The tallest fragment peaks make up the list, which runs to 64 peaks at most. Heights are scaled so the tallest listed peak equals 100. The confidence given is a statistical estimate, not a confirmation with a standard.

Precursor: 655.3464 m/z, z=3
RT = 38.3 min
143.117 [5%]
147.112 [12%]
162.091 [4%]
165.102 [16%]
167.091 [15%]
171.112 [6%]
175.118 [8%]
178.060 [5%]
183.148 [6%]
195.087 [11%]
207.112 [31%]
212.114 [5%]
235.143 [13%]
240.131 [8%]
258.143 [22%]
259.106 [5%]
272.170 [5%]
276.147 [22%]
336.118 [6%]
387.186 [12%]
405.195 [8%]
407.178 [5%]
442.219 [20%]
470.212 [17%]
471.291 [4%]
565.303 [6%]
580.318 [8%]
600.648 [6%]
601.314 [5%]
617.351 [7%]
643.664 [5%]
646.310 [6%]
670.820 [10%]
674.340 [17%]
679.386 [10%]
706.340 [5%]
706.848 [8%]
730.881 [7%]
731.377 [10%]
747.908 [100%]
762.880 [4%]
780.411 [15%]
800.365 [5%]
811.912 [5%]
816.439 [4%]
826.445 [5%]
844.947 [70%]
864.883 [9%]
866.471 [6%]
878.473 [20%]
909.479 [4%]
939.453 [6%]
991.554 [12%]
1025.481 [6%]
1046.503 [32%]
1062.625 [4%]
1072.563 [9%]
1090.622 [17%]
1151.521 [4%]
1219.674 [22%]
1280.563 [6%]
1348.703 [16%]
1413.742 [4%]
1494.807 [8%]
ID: FQGHPAVRPELDLVEEK, 90%
Modified residues: none
Chemical formula: C88H138N24O27
Calculated mass: 1963.0163 Da
Precursor error: +0.5 ppm
Share of listed intensity explained: 43%
Backbone bonds with an ion: 7 of 16
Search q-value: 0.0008
Residues the ladder does not order: F1-G3, P5-D12
Assignments:
* 147.112 = y1
* 258.143 = y2-H2O
* 259.106 = b2-NH3
* 387.186 = y3-H2O
* 405.195 = y3
* 442.219 = a4
* 470.212 = b4
* 617.351 = y5
* 674.340 = b12^2
* 730.881 = b13^2
* 731.377 = b13^2+i
* 747.908 = y13^2
* 780.411 = b14^2
* 816.439 = y14^2
* 844.947 = b15^2
* 1494.807 = y13

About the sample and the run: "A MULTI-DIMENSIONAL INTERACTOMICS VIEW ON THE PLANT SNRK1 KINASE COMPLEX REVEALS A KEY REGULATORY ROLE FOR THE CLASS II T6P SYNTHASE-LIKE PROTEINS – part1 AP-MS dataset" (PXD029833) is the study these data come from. Species: Arabidopsis thaliana. Digestion was done with trypsin.